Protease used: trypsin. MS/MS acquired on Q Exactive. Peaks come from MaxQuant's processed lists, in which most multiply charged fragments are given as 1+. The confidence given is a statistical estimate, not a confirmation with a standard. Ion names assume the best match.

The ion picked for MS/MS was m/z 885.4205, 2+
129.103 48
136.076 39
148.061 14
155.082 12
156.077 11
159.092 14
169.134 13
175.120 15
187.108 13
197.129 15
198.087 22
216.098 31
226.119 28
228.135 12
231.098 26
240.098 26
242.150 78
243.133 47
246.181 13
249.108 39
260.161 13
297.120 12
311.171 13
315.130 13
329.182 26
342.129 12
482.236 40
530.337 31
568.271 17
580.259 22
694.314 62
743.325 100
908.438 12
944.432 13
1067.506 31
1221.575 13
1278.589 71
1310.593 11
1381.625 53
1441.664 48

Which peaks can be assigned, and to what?
136.076 -> imm. Y, 175.120 -> y1, 198.087 -> b2-18, 216.098 -> b2, 311.171 -> b3-18, 329.182 -> b3, 482.236 -> y4, 694.314 -> y6, 908.438 -> y8, 1221.575 -> y11, 1278.589 -> y12, 1441.664 -> y13

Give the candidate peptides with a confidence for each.
NTIYGPSETIPDGYSR
ID confidence: confident, 99%

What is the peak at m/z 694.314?
m/z 694.314: y6, the last 6 residues (PDGYSR), charge 1+.